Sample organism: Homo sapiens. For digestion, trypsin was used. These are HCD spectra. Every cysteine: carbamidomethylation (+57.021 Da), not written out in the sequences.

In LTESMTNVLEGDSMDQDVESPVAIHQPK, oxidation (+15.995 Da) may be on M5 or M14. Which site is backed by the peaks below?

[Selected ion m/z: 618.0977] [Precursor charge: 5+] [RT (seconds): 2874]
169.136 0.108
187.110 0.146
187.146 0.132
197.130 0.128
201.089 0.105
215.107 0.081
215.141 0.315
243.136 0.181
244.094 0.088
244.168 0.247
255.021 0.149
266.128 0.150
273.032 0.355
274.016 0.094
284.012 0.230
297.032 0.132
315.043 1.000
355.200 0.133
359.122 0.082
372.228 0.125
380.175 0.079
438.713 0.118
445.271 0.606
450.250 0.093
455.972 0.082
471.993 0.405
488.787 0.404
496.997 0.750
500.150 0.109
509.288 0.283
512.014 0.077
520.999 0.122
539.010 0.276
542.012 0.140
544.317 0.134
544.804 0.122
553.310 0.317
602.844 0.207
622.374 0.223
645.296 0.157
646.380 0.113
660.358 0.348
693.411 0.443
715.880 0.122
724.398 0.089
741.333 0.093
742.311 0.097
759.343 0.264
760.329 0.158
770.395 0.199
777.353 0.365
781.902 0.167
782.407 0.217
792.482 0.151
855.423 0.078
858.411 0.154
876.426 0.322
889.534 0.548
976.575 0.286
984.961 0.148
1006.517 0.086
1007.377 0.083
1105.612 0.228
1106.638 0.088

The peptide is LTESMTNVLEGDSM[+15.9949]DQDVESPVAIHQPK, with the modification on M14. Localization to M14 is in line with b7+ at 777.353, b8+ at 876.426 and y18++ at 984.961; localization to M5 is not.

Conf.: 99%
Peak assignments: internal DV-CO (187.110), a2+ (187.146), b2-H2O+ (197.130), internal DV (215.107), b2+ (215.141), internal LE (243.136), internal DQ (244.094), y2+ (244.168), internal HQ (266.128), y3-NH3+ (355.200), internal DQD (359.122), y3+ (372.228), y8++ (445.271), internal AIHQ (450.250), y9++ (488.787), y4+ (509.288), y10++ (553.310), y11++ (602.844), y5+ (622.374), b6-H2O+ (645.296), y12++ (660.358), y6+ (693.411), y13-NH3++ (715.880), b7-H2O+ (759.343), b7-NH3+ (760.329), b7+ (777.353), y14++ (781.902), y14++ isotope (782.407), y7+ (792.482), y15++ (855.423), b8-H2O+ (858.411), b8+ (876.426), y8+ (889.534), y9+ (976.575), y18++ (984.961), y10+ (1105.612)